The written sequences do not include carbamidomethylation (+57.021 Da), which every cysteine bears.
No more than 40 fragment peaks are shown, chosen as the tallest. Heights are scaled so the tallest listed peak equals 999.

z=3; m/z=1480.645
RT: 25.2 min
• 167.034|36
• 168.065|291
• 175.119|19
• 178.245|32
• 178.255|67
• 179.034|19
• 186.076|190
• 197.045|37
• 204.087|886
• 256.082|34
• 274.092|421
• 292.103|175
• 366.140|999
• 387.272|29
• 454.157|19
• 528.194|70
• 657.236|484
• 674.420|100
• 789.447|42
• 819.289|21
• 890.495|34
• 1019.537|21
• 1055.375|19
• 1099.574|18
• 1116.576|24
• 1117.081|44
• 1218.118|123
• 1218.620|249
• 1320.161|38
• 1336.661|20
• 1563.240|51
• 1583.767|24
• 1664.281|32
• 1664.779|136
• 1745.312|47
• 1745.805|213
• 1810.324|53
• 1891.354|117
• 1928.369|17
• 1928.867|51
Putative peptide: LDAPTNLQFVNETDSTVLVR carrying about 2206 Da of N-glycan of unsettled composition, taking the precursor as the M+2 isotope peak
Match confidence: high, 90%
Identified fragments:
  175.119 y1
  387.272 y3
  674.420 y6
  789.447 y7
  890.495 y8
  1019.537 y9
  1099.574 b10
  168.065 ox HexNAc-2H2O
  186.076 ox HexNAc-H2O
  204.087 ox HexNAc
  274.092 ox NeuAc-H2O
  292.103 ox NeuAc
  366.140 ox HexHexNAc
  528.194 ox Hex2HexNAc
  657.236 ox HexHexNAcNeuAc
  1116.576 Y0++
  1218.118 Y1++
  1117.081 Y0++ isotope
  1218.620 Y1++ isotope

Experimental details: The sample was sourced from Homo sapiens. Sample details: material: blood plasma IgG; clinical group: healthy control. Proteolysis: trypsin. Note that the data were acquired on Orbitrap Fusion Lumos with HCD fragmentation.